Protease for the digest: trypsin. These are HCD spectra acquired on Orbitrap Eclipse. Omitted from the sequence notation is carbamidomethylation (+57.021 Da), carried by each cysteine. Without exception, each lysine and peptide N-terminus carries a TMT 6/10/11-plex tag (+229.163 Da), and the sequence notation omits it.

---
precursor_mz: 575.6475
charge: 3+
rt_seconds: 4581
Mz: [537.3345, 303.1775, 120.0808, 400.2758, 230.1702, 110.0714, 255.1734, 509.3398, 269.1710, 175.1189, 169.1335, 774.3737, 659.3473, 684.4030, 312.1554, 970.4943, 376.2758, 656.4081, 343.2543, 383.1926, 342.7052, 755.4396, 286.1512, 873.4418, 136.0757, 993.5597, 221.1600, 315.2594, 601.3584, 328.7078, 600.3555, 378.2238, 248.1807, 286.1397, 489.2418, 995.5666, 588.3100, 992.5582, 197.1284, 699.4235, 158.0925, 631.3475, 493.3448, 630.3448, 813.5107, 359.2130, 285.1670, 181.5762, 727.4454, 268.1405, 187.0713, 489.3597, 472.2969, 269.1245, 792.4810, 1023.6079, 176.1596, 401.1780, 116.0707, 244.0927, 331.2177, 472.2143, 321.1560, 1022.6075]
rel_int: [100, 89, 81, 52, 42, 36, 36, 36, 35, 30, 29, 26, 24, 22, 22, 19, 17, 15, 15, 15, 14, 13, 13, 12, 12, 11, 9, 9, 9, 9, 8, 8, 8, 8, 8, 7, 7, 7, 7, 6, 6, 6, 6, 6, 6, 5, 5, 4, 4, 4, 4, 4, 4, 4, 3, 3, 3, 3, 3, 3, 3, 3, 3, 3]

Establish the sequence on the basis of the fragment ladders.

Since the precursor at m/z 575.6475 has charge 3+, its neutral mass is 1723.921 Da.

y ladder as read from the C-terminus, with water plus a proton (19.018) as the base:
y1 175.1189: +156.1011 = R
y2 303.1775: +128.0586 = Q
y? 489.2418: +186.0643 = possibly W, or A + D, or E + G
y? 588.3100: +99.0682 = V
y? 659.3473: +71.0373 = A
y? 774.3737: +115.0264 = D
y? 873.4418: +99.0681 = V
y? 970.4943: +97.0525 = P
Intact peptide (MH+) less the final y ion: 754.43 = an open gap

b series, read from the N-terminus, starting from a proton (1.007):
b1 343.2543: +342.2470 = L/I with the terminal +229.16
b2 400.2758: +57.0215 = G
b3 537.3345: +137.0587 = H
b4 684.4030: +147.0685 = F
b5 755.4396: +71.0366 = A

So far the sequence reads LGHFAPVDAV{186.0643}QR, with masses in place of the unread parts. Leu and Ile weigh the same, so both are written L.

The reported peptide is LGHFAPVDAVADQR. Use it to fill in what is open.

AD accounts for the 186.0643 gap (calc. 186.064).
Total: 1723.921 Da calculated, 1723.921 Da from the precursor.

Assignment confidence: firm, 99%
What each peak is:
mz,ion
537.3345,b(3)
303.1775,y(2)
120.0808,immonium F
400.2758,b(2)
230.1702,whole tag
110.0714,immonium H
509.3398,a(3)
269.1710,b(3)^2
175.1189,y(1)
169.1335,int. PV-28
774.3737,y(7)
659.3473,y(6)
684.4030,b(4)
312.1554,int. PVD
970.4943,y(9)
656.4081,a(4)
343.2543,b(1)
383.1926,int. APVD
342.7052,b(4)^2
755.4396,b(5)
286.1512,y(2)-17
873.4418,y(8)
315.2594,a(1)
378.2238,b(5)^2
286.1397,int. VDA
489.2418,y(4)
588.3100,y(5)
197.1284,int. PV
158.0925,y(1)-17
285.1670,y(2)-18
727.4454,a(5)
187.0713,int. DA
401.1780,y(3)-17
244.0927,int. DQ
472.2143,y(4)-17